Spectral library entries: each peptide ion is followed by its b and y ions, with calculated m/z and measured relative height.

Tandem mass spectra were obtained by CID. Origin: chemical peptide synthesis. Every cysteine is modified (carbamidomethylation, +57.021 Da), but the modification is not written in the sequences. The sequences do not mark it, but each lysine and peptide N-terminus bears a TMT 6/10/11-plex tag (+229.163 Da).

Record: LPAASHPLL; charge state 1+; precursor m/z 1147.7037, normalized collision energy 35
343.254 60 b1
440.307 10 b2
479.298 10 y4
511.344 90 b3
566.330 10 y5
582.381 190 b4
637.367 20 y6
669.413 310 b5
805.457 549 y8
806.472 999 b6
903.525 40 b7
1016.609 260 b8

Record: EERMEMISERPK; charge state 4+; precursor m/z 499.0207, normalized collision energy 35
237.168 30 y2++
315.218 120 y3++
322.682 80 b3++
359.213 140 b1
376.276 70 y1
379.740 20 y4++
388.202 10 b4++
423.256 100 y5++
452.723 100 b5++
473.328 270 y2
479.798 150 y6++
488.255 80 b2
502.609 20 y10+++
507.585 70 b10+++
518.244 50 b6++
539.936 70 b11+++
545.623 999 y11+++
574.786 100 b7++
609.839 90 y8++
618.302 60 b8++
675.360 70 y9++
682.823 90 b9++
758.472 20 y4

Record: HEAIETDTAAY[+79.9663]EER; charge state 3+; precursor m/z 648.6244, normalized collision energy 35
217.106 34 y3++
248.639 80 b2++
284.158 80 b3++
304.162 115 y2
338.621 11 y4++
340.700 103 b4++
367.229 57 b1
374.139 80 y5++
405.221 264 b5++
409.658 103 y6++
433.204 207 y3
455.745 299 b6++
460.181 161 y7++
496.272 103 b2
513.259 827 b7++
517.695 103 y8++
563.783 918 b8++
567.309 322 b3
568.219 299 y9++
599.301 907 b9++
632.740 540 y10++
634.820 551 b10++
676.234 540 y4
680.393 264 b4
689.282 57 y11++
747.271 999 y5
756.334 299 b11++
789.322 34 y13++
809.435 264 b5
818.308 528 y6
820.856 172 b12++
885.377 253 b13++
910.483 69 b6
919.356 287 y7
1025.510 103 b7
1034.383 126 y8
1126.558 34 b8
1135.430 80 y9
1197.595 11 b9
1264.473 11 y10

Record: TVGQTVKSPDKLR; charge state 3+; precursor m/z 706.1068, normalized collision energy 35
288.203 36 y2
323.234 454 y3++
331.218 182 b1
429.274 54 y5++
430.286 164 b2
472.790 73 y6++
487.308 91 b3
586.874 454 b7++
630.390 291 b8++
645.461 999 y3
651.419 218 y7++
678.916 254 b9++
716.414 109 b5
736.430 908 b10++
751.477 127 y9++
760.488 18 y4
815.482 200 b6
844.017 418 y11++
857.541 291 y5
893.551 436 y12++
915.059 200 b11++
944.573 672 y6
971.601 254 b12++
1172.740 54 b7
1259.772 36 b8
1301.831 54 y7
1471.852 182 b10
1786.095 18 y12